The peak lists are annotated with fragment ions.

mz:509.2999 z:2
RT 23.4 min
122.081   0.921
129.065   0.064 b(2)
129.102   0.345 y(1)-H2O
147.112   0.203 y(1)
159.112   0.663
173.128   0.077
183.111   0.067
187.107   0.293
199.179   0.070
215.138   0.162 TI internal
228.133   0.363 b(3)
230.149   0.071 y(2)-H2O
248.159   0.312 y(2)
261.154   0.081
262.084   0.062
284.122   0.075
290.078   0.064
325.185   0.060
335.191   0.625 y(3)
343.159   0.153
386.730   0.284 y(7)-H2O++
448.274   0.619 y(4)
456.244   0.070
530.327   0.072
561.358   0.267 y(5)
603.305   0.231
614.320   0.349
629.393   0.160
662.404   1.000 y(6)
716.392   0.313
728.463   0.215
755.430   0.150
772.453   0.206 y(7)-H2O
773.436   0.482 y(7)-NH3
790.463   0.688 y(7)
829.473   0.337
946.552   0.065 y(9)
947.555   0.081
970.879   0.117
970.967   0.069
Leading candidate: AGVQTILSTK, confident
PTMs: none | Calculated mass: 1016.5866 Da | Bond coverage: 9 of 9 | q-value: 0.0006 | Measured neutral mass: 1016.585 Da | Residues the ladder does not order: none

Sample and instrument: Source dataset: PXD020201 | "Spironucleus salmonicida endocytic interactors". This sample is of Spironucleus salmonicida origin. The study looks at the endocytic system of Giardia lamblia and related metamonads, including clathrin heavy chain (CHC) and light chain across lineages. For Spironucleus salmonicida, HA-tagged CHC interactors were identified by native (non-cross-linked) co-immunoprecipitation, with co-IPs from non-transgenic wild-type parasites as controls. Experimental condition: extract: native anti-HA co-immunoprecipitation eluate. Peptides were produced with trypsin as the protease. The measurements were made on Orbitrap Fusion Lumos.